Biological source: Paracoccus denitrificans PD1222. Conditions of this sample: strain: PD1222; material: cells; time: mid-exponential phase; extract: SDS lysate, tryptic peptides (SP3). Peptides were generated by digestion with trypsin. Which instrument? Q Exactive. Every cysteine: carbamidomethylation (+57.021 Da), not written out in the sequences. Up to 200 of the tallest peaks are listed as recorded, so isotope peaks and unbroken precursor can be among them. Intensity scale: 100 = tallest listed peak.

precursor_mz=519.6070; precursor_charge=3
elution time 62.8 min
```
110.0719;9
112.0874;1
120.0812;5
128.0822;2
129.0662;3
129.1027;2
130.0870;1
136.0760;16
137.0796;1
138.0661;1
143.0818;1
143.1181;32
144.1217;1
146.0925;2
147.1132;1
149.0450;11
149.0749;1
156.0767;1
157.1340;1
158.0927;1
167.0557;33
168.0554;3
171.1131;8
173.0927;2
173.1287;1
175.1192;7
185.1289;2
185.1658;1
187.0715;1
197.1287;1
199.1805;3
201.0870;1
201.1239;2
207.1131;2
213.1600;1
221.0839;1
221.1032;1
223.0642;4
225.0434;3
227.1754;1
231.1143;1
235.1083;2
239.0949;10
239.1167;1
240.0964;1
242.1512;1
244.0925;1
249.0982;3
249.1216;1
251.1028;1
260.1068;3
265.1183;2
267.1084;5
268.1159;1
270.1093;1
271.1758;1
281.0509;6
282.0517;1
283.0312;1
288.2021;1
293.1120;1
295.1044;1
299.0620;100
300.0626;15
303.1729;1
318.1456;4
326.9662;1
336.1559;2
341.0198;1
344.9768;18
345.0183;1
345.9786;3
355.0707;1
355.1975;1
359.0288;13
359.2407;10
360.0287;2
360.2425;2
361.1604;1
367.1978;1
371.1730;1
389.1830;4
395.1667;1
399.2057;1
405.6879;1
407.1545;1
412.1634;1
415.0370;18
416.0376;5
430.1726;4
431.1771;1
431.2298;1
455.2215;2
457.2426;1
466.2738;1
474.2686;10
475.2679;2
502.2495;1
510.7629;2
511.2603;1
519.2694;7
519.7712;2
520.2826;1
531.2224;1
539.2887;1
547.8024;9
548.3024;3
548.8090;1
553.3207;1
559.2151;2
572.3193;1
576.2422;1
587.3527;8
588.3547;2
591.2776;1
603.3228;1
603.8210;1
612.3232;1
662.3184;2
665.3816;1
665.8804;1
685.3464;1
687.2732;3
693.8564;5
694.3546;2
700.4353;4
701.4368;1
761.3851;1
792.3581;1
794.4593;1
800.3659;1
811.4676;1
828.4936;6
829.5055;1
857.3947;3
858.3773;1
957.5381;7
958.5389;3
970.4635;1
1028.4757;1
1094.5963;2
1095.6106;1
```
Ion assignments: 175.1192 [y1] | 288.2021 [y2] | 359.2407 [y3] | 474.2686 [y4] | 587.3527 [y5] | 700.4353 [y6] | 828.4936 [y7] | 957.5381 [y8] | 1094.5963 [y9] | 547.8024 [y9++] | 612.3232 [y10++] | 693.8564 [y11++] | 171.1131 [b2] | 970.4635 [b8] | 158.0927 [y1-NH3] | 271.1758 [y2-NH3] | 457.2426 [y4-NH3] | 811.4676 [y7-NH3] | 539.2887 [y9-NH3++] | 603.3228 [y10-H2O++] | 685.3464 [y11-NH3++] | 591.2776 [b10-NH3++] | 143.1181 [a2] | 395.1667 [internal HEQ] | 412.1634 [internal YEH-H2O] | 430.1726 [internal YEH] | 559.2151 [internal YEHE] | 110.0719 [immonium H] | 112.0874 [immonium R-NH3] | 136.0760 [immonium Y] | 137.0796 [immonium Y 13C] | 144.1217 [a2 13C] | 360.2425 [y3 13C] | 431.1771 [internal YEH 13C] | 475.2679 [y4 13C] | 548.3024 [y9++ 13C] | 548.8090 [y9++ 13C2] | 588.3547 [y5 13C] | 603.8210 [y10-H2O++ 13C] | 694.3546 [y11++ 13C] | 701.4368 [y6 13C] | 958.5389 [y8 13C]
Possible sequences: {"AVYEHEQILDALR": "99%"}
Chemical formula: C69H109N19O22
Calculated mass: 1555.7995 Da
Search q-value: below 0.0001
Source protein: Transcriptional regulator, GntR family (Pden_3389, A1B7G8)
Location: 179-191
Organism: Paracoccus denitrificans
Measured neutral mass: 1555.799 Da